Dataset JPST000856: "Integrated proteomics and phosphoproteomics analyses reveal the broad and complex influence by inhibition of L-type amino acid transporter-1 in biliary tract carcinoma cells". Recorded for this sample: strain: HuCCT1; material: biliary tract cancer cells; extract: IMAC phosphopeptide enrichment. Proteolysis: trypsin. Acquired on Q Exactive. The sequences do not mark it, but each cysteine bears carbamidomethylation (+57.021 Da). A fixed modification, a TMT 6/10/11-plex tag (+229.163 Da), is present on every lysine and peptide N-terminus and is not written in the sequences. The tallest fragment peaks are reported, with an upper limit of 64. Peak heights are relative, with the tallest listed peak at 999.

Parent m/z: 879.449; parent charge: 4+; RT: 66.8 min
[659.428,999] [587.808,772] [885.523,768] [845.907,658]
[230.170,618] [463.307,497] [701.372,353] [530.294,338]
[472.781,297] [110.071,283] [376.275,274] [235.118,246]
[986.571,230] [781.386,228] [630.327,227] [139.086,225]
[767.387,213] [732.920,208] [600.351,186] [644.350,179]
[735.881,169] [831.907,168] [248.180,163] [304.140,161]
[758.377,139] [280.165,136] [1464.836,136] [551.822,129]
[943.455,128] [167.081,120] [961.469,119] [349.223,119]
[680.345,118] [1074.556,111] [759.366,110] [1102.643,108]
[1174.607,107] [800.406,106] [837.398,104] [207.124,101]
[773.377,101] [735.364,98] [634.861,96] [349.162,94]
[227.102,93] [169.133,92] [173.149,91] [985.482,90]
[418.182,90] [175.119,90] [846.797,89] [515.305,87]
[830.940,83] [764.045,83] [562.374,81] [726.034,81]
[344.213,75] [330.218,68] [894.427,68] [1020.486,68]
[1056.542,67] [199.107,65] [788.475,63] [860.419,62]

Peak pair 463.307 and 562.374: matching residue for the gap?
The difference is 99.067, which corresponds to valine (V), residue mass 99.068.

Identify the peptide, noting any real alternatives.
NKQDDDLNCEPLS[+79.9663]PHNITPEPVSK (prob. 90%)

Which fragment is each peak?
y_1+	376.275
y_2+	463.307
y_3+	562.374
y_4+	659.428
y_4++	330.218
y_5+	788.475
y_6+	885.523
y_7+	986.571
b_1+	344.213
b_4++	472.781
b_5++	530.294
b_6+	1174.607
b_6++	587.808
b_7++	644.350
b_8++	701.372
b_9++	781.386
b_10++	845.907
b_11++	894.427
b_10-NH3++	837.398
b_13-H3PO4++	985.482
internal-TP	199.107
internal-PH-CO	207.124
internal-EP	227.102
internal-PH	235.118
internal-PHN	349.162
imm H	110.071
whole tag	230.170

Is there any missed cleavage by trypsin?
1, namely after K2.